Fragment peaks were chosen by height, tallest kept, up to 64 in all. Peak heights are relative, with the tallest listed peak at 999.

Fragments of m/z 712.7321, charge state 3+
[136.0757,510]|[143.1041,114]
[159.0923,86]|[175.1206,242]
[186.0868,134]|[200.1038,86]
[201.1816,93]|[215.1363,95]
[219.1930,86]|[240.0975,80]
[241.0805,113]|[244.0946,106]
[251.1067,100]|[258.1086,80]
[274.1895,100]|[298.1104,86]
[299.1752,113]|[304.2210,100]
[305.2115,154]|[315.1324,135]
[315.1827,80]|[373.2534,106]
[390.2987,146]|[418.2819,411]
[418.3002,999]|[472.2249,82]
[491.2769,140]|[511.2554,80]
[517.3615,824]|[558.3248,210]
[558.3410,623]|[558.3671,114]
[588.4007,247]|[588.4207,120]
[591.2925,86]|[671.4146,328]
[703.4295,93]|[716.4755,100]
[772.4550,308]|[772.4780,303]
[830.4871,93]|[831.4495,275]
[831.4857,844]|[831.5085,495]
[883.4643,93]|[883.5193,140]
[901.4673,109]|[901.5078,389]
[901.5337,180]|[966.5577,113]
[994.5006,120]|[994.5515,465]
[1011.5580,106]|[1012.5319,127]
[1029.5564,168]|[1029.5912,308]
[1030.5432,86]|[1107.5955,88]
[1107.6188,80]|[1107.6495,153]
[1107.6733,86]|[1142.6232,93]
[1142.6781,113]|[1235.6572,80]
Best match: (itraq8)-LVAQDYLQETLGQVVR [confident, 99%]
Modifications: an iTRAQ 8-plex tag on the N-terminus; Formula: C88[13C]7H158N25[15N]O29; Calculated mass: 2135.1893 Da; Matched intensity: 59%; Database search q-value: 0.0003; From protein: RAS protein activator like 3 (RASAL3, A0ABI8A164); Protein positions: 516-531; Organism: Felis catus; Neutral mass: 2135.174 Da; Order not fixed by the main ion series: Q4-D5, G12-Q13
What each peak is:
136.0757,immonium Y
175.1206,y(1)
186.0868,int(GQ)
200.1038,int(AQ)
240.0975,int(QE-H2O)
244.0946,int(QD)
258.1086,int(QE)
274.1895,y(2)
305.2115,intact tag
315.1324,int(AQD)
373.2534,y(3)
390.2987,a(1)
418.3002,b(1)
517.3615,b(2)
558.3410,y(5)
588.4007,b(3)
671.4146,y(6)
772.4780,y(7)
831.4857,b(5)
901.5078,y(8)
966.5577,a(6)
994.5515,b(6)
1011.5580,y(9)-H2O
1012.5319,y(9)-NH3
1029.5564,y(9)
1107.6495,b(7)

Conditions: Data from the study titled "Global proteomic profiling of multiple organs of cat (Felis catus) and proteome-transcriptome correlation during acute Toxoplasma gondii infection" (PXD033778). Origin (species): Felis catus. Experimental condition: time: 7 days post-infection. The peptides result from digestion with trypsin. Spectra from TripleTOF 5600.